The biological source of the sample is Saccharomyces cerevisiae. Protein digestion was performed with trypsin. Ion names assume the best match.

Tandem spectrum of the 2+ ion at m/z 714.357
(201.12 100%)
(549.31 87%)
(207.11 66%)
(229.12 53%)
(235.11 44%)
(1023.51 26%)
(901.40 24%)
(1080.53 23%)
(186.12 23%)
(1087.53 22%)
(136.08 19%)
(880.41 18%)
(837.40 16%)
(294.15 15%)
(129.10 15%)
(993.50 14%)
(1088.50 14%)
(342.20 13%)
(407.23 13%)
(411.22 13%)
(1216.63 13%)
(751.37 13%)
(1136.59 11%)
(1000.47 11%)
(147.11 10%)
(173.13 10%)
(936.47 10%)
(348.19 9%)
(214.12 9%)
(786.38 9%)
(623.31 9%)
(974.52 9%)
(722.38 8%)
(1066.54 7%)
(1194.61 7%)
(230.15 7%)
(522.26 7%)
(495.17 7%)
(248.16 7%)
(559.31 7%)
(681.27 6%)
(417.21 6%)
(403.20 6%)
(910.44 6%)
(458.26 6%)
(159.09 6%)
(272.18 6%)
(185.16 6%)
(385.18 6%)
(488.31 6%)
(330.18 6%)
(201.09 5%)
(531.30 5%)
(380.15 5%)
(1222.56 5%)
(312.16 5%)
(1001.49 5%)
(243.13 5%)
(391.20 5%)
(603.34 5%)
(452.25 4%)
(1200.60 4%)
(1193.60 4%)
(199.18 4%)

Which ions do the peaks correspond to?
y1 (147.11) | y2 (248.16) | y4 (452.25) | y5 (549.31) | y7 (751.37) | y8 (880.41) | y9 (993.50) | y10 (1080.53) | y11 (1193.60) | b2 (235.11) | b3 (348.19) | y1-H2O (129.10) | y2-H2O (230.15) | y5-H2O (531.30) | b3-H2O (330.18) | b4-H2O (417.21) | a2 (207.11) | int. PGFT (403.20)

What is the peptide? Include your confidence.
SFLSLESDPGFTK
P(correct): 99%
Likely co-fragmented peptide: DILSVDYTDIM(ox)K [z=2] - b2 (229.12) | y2 (294.15) | b3 (342.20) | y3 (407.23) | y4 (522.26) | y5 (623.31) | y6 (786.38) | y7 (901.40) | y8 (1000.47)